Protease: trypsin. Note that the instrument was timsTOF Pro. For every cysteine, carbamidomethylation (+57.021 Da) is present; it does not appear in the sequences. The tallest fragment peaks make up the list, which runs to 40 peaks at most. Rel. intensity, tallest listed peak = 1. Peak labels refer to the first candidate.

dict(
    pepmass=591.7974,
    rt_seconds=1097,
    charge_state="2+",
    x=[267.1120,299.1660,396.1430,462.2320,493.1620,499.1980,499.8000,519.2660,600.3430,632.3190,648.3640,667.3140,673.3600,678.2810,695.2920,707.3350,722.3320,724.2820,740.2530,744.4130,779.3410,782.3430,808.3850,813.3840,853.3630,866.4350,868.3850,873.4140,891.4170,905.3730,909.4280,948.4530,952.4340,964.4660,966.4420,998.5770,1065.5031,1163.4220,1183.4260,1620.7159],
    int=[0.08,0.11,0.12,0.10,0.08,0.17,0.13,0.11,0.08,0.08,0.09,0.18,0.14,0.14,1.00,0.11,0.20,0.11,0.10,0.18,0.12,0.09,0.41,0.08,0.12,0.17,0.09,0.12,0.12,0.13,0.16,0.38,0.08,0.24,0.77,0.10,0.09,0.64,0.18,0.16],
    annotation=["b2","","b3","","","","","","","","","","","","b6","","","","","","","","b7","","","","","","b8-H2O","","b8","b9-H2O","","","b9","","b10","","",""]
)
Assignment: EHEGEIITGVV - secure
Formula: C51H83N13O19 | Monoisotopic mass: 1181.5928 Da | Intensity explained: 41% | Termini: one end was not made by the enzyme | Order not fixed by the main ion series: E1-H2, G4-I6